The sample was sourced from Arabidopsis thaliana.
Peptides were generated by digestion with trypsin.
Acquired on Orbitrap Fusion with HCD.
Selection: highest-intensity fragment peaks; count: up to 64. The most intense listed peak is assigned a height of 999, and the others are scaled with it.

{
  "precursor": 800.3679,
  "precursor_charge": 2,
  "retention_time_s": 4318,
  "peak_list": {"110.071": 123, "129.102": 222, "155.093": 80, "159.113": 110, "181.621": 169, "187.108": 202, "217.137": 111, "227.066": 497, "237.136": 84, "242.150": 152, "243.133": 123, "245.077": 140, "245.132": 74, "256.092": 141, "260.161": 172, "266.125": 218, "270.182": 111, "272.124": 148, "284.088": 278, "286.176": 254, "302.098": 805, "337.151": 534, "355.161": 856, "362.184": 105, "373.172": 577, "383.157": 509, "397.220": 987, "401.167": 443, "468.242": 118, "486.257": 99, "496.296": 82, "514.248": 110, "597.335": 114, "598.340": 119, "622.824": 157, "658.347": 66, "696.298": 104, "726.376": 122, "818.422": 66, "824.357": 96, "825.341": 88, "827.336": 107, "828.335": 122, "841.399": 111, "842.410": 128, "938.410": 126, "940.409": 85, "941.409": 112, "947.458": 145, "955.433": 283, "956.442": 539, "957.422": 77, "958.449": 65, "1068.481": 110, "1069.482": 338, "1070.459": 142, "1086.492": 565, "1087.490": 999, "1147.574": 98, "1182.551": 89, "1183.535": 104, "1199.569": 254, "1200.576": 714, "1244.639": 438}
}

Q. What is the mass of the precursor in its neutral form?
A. From (m/z − 1.00728) × 2 we get 1598.721 Da.

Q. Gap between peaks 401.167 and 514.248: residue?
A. Gap: 113.081 | Match: leucine or isoleucine (L/I) | Residue mass: 113.084

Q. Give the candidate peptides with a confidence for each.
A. EDGVIMNDETVHQL, confident, 99%

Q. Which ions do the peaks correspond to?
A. y2 +QL at 260.161 | y3 +H at 397.220 | y4 +V at 496.296 | y5 +T at 597.335 | y6 +E at 726.376 | y7 +D at 841.399 | y8 +N at 955.433 | y9 +M at 1086.492 | y10 +I at 1199.569 | b2 +ED at 245.077 | b3 +G at 302.098 | b4 +V at 401.167 | b5 +I at 514.248 | y2-H2O at 242.150 | y2-NH3 at 243.133 | y8-NH3 at 938.410 | y9-H2O at 1068.481 | y10-NH3 at 1182.551 | b2-H2O at 227.066 | b3-H2O at 284.088 | b4-H2O at 383.157 | a4 at 373.172 | a5 at 486.257 | int IM-CO at 217.137 | int VH at 237.136 | int IM at 245.132 | int HQ at 266.125 | int GVI at 270.182 | int DGV at 272.124 | immonium H at 110.071

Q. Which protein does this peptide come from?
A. Delta-aminolevulinic acid dehydratase 1, chloroplastic (HEMB1, Q9SFH9), residues 237 to 250 (other genes whose proteins hold it: 1).

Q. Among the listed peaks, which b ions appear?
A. b2, b3, b4 and b5.